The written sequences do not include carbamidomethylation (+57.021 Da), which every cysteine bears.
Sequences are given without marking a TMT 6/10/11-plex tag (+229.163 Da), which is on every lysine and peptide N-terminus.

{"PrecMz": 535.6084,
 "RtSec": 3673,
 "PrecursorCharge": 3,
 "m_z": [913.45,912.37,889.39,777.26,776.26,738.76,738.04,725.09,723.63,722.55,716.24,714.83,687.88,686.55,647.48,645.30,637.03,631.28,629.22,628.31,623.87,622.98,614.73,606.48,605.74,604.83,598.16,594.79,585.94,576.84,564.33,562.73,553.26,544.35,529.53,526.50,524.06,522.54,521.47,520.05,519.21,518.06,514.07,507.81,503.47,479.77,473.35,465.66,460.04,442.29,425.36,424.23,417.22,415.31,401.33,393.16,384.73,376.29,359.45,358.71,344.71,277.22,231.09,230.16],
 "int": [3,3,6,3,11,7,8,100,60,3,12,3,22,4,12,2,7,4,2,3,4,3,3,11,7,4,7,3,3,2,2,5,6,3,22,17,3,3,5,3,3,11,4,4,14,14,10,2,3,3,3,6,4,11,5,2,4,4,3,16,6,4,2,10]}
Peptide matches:
* GHEYLEETIER 99%
Mods: only the fixed ones; Share of listed intensity explained: 26%; Protein: Uncharacterized protein (PAPYR_8915, A0ABQ8U9L3); Taxon: Paratrimastix pyriformis; Precursor neutral mass: 1603.803 Da
Peaks accounted for:
417.22,y3
647.48,y5
776.26,y6
889.39,y7
526.50,y8(2+)
424.23,b2
553.26,b3
716.24,b4
358.71,b4(2+)
415.31,b5(2+)
479.77,b6(2+)
529.53,precursor-H2O(3+)
777.26,y6+i

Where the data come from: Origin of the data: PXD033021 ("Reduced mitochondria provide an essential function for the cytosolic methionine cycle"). Source organism: Paratrimastix pyriformis. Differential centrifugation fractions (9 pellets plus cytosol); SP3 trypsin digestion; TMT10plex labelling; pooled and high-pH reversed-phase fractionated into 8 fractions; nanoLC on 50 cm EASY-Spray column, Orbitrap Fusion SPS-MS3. Recorded for this sample: material: cells; tmt channels: differential centrifugation subcellular fractions (LOPIT). The enzyme used for digestion was trypsin. How were the spectra acquired? On Orbitrap Fusion, using CID. MS2 resolution: low (0.5 m/z tolerance).